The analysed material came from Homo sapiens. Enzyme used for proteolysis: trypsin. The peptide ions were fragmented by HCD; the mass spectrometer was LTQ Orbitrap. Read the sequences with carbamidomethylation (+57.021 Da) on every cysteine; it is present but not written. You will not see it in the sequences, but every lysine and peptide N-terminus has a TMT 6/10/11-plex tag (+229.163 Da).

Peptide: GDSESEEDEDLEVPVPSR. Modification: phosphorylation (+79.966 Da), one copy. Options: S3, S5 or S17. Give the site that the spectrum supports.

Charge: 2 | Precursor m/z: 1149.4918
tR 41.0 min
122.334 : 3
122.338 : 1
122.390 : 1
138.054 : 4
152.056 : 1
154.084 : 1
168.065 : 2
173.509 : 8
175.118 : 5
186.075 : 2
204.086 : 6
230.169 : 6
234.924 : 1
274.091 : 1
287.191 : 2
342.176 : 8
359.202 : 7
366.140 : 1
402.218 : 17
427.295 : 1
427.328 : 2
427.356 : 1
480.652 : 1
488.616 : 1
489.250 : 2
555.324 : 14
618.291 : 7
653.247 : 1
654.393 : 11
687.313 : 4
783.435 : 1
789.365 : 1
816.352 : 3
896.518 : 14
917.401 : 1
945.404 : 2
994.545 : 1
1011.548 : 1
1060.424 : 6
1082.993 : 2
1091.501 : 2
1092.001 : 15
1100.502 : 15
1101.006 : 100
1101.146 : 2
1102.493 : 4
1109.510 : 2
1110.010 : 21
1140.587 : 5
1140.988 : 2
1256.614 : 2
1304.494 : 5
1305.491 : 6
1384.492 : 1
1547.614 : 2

For b3 at 489.250 and b4 at 618.291, S5 gives a match and placement on S3 gives none. Compatible with y5 at 555.324, y6 at 654.393 and y8 at 896.518: S5. Not compatible: S17. The modified residue is S5: GDSES[Phospho]EEDEDLEVPVPSR.

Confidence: firm
Ion assignments: 175.118 [y1]; 230.169 [tag ion]; 287.191 [b1]; 342.176 [y3-NH3]; 359.202 [y3]; 402.218 [b2]; 489.250 [b3]; 555.324 [y5]; 618.291 [b4]; 654.393 [y6]; 687.313 [b5-H3PO4]; 783.435 [y7]; 816.352 [b6-H3PO4]; 896.518 [y8]; 945.404 [b7-H3PO4]; 1011.548 [y9]; 1060.424 [b8-H3PO4]; 1100.502 [p-H3PO4^2+]; 1140.587 [y10]; 1140.988 [p-NH3^2+]; 1304.494 [b10-H3PO4]; 1305.491 [b10-H3PO4 isotope]